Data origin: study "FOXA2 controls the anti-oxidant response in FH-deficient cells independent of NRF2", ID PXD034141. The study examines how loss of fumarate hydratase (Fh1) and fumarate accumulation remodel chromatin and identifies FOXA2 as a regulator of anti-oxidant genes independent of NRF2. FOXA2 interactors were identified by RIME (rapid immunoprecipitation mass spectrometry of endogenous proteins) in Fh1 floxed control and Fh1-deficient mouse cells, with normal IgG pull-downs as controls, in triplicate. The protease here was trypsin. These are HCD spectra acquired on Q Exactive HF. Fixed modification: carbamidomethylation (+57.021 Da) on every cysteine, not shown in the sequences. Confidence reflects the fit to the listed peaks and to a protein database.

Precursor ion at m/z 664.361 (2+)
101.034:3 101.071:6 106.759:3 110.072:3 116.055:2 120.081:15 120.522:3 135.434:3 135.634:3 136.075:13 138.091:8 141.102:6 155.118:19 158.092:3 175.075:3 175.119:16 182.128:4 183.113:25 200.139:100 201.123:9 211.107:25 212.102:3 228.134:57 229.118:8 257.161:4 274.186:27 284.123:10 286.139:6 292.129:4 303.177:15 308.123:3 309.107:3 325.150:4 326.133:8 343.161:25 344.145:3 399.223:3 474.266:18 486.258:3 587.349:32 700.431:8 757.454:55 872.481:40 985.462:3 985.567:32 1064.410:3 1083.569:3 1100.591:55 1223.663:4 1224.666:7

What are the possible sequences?
NLDLDGIIAEVR (confident)

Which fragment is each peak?
  200.139 a2
  228.134 b2
  757.454 y7
  1100.591 y10
  872.481 y8
  985.567 y9
  587.349 y5
  274.186 y2
  211.107 b2-NH3
  343.161 b3
  474.266 y4
  175.119 y1
  201.123 internal-LD-CO
  700.431 y6
  229.118 internal-LD
  326.133 b3-NH3
  286.139 internal-LDG
  257.161 y2-NH3
  325.150 b3-H2O
  1083.569 y10-NH3
  399.223 internal-LDGI
  344.145 internal-DLD
  158.092 y1-NH3

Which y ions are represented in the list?
y1, y2, y4, y5, y6, y7, y8, y9 and y10.

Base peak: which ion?
m/z 200.139, ion a2, the first 2 residues (NL), charge 1+, minus CO.

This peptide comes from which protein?
Keratin, type II cytoskeletal 4 (Krt4, P07744), residues 310 to 321.

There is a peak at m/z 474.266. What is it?
That's y4 at m/z 474.266, in other words the last 4 residues (AEVR), charge 1+.